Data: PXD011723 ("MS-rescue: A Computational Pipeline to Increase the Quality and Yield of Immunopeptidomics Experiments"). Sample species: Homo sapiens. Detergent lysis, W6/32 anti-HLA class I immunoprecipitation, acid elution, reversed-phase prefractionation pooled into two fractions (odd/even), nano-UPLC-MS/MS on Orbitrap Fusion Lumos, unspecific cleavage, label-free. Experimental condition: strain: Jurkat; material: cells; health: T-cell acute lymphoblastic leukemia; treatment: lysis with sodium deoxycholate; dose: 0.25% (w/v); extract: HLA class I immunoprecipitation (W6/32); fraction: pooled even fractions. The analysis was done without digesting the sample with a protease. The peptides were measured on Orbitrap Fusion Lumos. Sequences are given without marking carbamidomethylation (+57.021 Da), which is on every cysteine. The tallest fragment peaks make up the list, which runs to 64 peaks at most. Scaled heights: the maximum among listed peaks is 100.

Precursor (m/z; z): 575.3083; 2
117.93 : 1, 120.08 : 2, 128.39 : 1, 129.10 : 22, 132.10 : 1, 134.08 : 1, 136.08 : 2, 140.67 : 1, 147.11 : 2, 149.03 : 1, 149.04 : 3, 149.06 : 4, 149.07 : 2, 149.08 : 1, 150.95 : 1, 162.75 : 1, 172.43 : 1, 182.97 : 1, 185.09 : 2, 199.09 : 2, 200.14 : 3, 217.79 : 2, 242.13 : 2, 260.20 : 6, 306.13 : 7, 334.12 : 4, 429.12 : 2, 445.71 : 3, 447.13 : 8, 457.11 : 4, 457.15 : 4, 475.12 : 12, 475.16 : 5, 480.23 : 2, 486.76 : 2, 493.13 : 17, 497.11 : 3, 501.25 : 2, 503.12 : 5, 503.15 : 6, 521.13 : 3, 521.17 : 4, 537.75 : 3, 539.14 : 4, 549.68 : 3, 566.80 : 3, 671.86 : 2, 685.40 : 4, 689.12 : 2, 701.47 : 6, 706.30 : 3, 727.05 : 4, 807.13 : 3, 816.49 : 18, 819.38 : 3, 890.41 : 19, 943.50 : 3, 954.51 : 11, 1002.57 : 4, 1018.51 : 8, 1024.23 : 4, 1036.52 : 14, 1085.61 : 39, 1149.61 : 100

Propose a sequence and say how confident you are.
M(+15.99)WDTRIAKL [0.99]

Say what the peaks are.
132.10 y1, 260.20 y2, 306.13 a2, 334.12 b2, 445.71 b7 2+, 501.25 b8-NH3 2+, 566.80 precursor-NH3 2+, 701.47 y6, 706.30 b5, 816.49 y7, 819.38 b6, 890.41 b7, 954.51 b8-CH4SO, 1002.57 y8, 1018.51 b8, 1149.61 precursor

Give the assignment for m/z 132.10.
What appears at m/z 132.10 is y1, namely the last residue (L), charge 1+.